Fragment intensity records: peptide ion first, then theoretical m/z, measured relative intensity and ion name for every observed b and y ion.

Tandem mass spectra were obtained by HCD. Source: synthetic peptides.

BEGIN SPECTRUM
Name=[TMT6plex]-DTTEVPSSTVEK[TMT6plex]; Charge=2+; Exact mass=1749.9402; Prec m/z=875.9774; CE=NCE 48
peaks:
345.1971[1000] [b1];
376.2757[500] [y1];
446.2448[480] [b2];
505.3183[230] [y2];
547.2925[550] [b3];
604.3867[60] [y3];
676.3351[950] [b4];
705.4344[40] [y4];
775.4035[150] [b5];
792.4664[30] [y5];
872.4563[10] [b6];
879.4985[30] [y6];
976.5513[80] [y7]
END SPECTRUM

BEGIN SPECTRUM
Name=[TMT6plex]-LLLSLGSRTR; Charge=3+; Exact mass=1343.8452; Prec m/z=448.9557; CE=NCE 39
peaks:
175.1190[270] [y1];
216.6375[20] [y3++];
260.1535[30] [y4++];
276.1666[130] [y2];
288.6642[70] [y5++];
343.2543[470] [b1];
345.2063[100] [y6++];
388.7223[100] [y7++];
432.2677[20] [y3];
445.2643[160] [y8++];
456.3383[1000] [b2];
501.8064[310] [y9++];
519.2997[30] [y4];
535.3502[80] [b8++];
569.4224[490] [b3];
576.3212[180] [y5];
585.8740[70] [b9++];
656.4544[400] [b4];
689.4053[50] [y6];
769.5385[20] [b5];
776.4373[90] [y7];
826.5599[10] [b6];
889.5214[40] [y8];
1002.6055[20] [y9]
END SPECTRUM

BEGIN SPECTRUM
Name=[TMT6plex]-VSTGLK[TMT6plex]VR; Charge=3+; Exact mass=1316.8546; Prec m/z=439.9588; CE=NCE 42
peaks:
175.1190[1000] [y1];
274.1874[100] [y2];
316.2263[40] [y3++];
329.2386[410] [b1];
401.2790[70] [y5++];
416.2707[240] [b2];
495.3189[300] [y7++];
517.3184[160] [b3];
522.8445[470] [b6++];
574.3398[630] [b4];
687.4238[260] [b5];
801.5508[80] [y5];
989.6305[280] [y7]
END SPECTRUM

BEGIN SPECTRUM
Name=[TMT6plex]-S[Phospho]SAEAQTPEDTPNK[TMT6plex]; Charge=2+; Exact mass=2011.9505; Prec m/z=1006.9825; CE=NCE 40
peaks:
376.2757[460] [y1];
397.1686[160] [b1];
484.2006[40] [b2];
490.3187[110] [y2];
515.2744[10] [y7++];
555.2377[70] [b3];
587.3714[1000] [y3];
684.2803[140] [b4];
688.4191[600] [y4];
755.3174[60] [b5];
803.4460[200] [y5];
883.3760[50] [b6];
932.4886[20] [y6];
1029.5414[310] [y7];
1130.5891[80] [y8];
1258.6477[10] [y9];
1329.6848[40] [y10]
END SPECTRUM

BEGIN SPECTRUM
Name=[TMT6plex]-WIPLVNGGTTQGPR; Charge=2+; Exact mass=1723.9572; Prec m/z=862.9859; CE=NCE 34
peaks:
175.1190[40] [y1];
272.1717[20] [y2];
329.1932[20] [y3];
416.2495[1000] [b1];
457.2518[20] [y4];
529.3336[760] [b2];
558.2994[20] [y5];
598.8228[40] [y12++];
655.3647[20] [y13++];
716.3686[20] [y7];
739.4704[70] [b4];
773.3900[40] [y8];
838.5388[40] [b5];
887.4330[110] [y9];
952.5817[10] [b6];
986.5014[70] [y10];
1099.5854[30] [y11];
1196.6382[800] [y12];
1309.7223[110] [y13]
END SPECTRUM

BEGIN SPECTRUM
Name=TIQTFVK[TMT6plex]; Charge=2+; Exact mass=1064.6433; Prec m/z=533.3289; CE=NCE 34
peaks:
215.1390[200] [b2];
343.1976[130] [b3];
376.2757[1000] [y1];
444.2453[50] [b4];
475.3441[810] [y2];
622.4125[670] [y3];
723.4603[710] [y4];
851.5188[280] [y5]
END SPECTRUM

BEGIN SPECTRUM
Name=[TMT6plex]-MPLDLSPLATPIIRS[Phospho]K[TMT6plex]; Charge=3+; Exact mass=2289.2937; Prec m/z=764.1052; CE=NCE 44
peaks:
361.2107[1000] [b1];
376.2757[340] [y1];
458.2635[80] [b2];
511.8017[50] [y6++];
571.3475[180] [b3];
686.3745[720] [b4];
799.4586[170] [b5];
886.4905[290] [b6]
END SPECTRUM

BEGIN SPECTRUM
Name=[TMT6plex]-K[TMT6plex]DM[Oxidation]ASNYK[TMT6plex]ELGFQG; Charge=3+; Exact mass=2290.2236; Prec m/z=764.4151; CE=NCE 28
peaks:
204.0979[217] [y2];
294.2177[43] [b1++];
351.1663[54] [y3];
351.7312[1000] [b2++];
408.1878[22] [y4];
425.2489[76] [b3++];
460.7674[98] [b4++];
504.2898[98] [y7++];
521.2719[43] [y5];
561.3049[141] [b6++];
587.4281[22] [b1];
642.8429[76] [y9++];
821.4655[76] [b8++];
885.9868[120] [b9++];
942.5288[109] [b10++];
971.0396[65] [b11++];
1007.5596[98] [b5];
1044.5737[98] [b12++];
1170.6356[54] [y8];
1284.6659[33] [b7];
1371.7106[65] [y10];
1589.7831[33] [y12]
END SPECTRUM

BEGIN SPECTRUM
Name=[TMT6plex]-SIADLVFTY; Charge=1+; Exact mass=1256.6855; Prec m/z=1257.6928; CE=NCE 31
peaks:
317.2022[90] [b1];
430.2863[120] [b2];
501.3234[110] [b3];
616.3503[1000] [b4];
729.4344[750] [b5];
828.5028[720] [b6];
975.5712[270] [b7];
1076.6189[90] [b8]
END SPECTRUM

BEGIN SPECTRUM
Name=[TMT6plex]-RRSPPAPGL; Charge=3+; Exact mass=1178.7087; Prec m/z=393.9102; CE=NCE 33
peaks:
132.1019[130] [y1];
189.1234[20] [y2];
271.6898[30] [b2++];
286.1761[250] [y3];
315.2059[20] [b3++];
386.2713[20] [b1];
412.2586[260] [b5++];
447.7772[1000] [b6++];
496.3036[80] [b7++];
524.8143[410] [b8++];
551.3188[50] [y6]
END SPECTRUM